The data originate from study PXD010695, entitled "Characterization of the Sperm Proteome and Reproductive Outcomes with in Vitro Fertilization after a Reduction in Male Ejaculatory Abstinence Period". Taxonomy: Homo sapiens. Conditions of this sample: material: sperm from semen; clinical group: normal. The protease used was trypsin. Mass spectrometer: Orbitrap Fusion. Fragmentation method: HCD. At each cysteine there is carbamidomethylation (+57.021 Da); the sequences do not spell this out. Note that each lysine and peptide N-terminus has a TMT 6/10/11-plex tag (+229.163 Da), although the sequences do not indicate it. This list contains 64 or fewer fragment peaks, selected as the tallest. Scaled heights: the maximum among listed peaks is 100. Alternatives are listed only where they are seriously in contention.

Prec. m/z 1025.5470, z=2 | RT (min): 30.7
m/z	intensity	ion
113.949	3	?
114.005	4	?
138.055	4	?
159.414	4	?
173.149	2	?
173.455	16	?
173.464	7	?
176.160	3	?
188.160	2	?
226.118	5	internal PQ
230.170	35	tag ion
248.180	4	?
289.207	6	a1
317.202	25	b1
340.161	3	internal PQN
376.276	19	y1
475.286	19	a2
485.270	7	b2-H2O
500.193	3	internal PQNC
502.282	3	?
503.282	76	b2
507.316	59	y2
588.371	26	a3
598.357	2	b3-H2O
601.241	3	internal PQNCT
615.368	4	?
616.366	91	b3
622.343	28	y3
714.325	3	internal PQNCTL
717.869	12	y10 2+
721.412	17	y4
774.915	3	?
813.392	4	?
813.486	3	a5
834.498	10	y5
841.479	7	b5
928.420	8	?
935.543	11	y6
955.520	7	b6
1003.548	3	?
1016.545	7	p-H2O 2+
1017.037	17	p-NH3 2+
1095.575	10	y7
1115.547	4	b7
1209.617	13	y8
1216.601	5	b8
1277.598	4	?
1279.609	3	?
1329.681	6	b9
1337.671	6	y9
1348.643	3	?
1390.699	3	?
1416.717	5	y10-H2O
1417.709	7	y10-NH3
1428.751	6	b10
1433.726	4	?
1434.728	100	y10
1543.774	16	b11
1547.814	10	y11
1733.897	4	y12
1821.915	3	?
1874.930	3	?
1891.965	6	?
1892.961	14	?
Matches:
* SWLPQNCTLVDMK 99%
Modifications: only the fixed ones
Chemical formula: C85[13C]8H150N20[15N]2O25S2
Intensity explained: 85%
Bonds covered: 12 of 12
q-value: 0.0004
Protein match: Bifunctional phosphoribosylaminoimidazole carboxylase/phosphoribosylaminoimidazole succinocarboxamide synthetase (PAICS, P22234)
Location: 179-191
Protein's organism: Homo sapiens
Measured neutral mass: 2049.079 Da